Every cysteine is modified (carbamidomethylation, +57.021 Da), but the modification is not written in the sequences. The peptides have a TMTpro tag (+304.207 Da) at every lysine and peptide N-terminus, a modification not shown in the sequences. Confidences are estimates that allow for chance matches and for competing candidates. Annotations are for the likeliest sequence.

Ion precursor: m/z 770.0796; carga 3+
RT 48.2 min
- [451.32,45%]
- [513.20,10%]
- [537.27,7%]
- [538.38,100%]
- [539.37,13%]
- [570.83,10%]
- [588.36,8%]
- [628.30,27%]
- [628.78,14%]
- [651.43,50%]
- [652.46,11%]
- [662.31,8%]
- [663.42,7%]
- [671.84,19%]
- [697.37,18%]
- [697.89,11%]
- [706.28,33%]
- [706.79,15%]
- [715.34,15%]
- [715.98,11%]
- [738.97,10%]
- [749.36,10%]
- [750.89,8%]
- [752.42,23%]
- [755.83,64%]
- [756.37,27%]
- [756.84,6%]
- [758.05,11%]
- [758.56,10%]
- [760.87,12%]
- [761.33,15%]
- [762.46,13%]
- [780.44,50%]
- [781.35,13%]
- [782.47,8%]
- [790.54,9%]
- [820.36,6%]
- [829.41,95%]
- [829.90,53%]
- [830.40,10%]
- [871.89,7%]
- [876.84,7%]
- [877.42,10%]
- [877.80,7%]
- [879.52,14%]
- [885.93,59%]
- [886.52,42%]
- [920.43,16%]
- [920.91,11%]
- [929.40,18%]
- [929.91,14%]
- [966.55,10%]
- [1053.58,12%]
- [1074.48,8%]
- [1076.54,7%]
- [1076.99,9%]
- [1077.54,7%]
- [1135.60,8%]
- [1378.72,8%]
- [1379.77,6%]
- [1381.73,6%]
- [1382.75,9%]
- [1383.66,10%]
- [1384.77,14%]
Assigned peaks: y1 +K 451.32 | y2 +S 538.38 | y3 +I 651.43 | y4 +E 780.44 | y5 +V 879.52 | y6 +S 966.55 | y7 +S 1053.58 | b3 +AVL 588.36 | b7^2+ 513.20 | b8^2+ +D 570.83 | b9^2+ +D 628.30 | b10^2+ +S 671.84 | b11^2+ +S 715.34 | b13^2+ +VE 829.41 | b14^2+ +I 885.93 | b15^2+ +S 929.40 | y10-H2O^2+ 697.89 | b12-H2O^2+ 755.83 | b13-H2O^2+ 820.36 | b14-H2O^2+ 876.84 | b15-H2O^2+ 920.43 | y2 13C 539.37 | y3 13C 652.46 | y4 13C 781.35
Possible identities:
  AVLGHNEDDSSVEISK [secure]
Molecular formula: C86[13C]14H164N22[15N]4O35; Intensity explained: 57%; Cleavages seen: 10 of 15; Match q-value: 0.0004; Protein: Fanconi anemia group A protein (FANCA, O15360); Residues: 686-701; Neutral mass: 2307.217 Da

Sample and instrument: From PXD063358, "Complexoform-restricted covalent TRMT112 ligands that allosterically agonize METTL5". Species of origin: Homo sapiens. Experimental condition: strain: Ramos; material: cells; extract: streptavidin enrichment of probe-labelled proteins (protein-directed ABPP); method: TMT multiplex, MS3, Orbitrap; multiplexed conditions: DMSO or competitors FWG-1A, FWG-1B, FWG-2A, FWG-2B (50 µM, 3 h) followed by alkyne probes FWG-3A, FWG-3B, FWG-4A, FWG-4B (10 µM, 1 h); fraction: 05. The proteins were cleaved with trypsin. Fragmentation = CID. The fragment scans are low resolution (about ±0.5 m/z).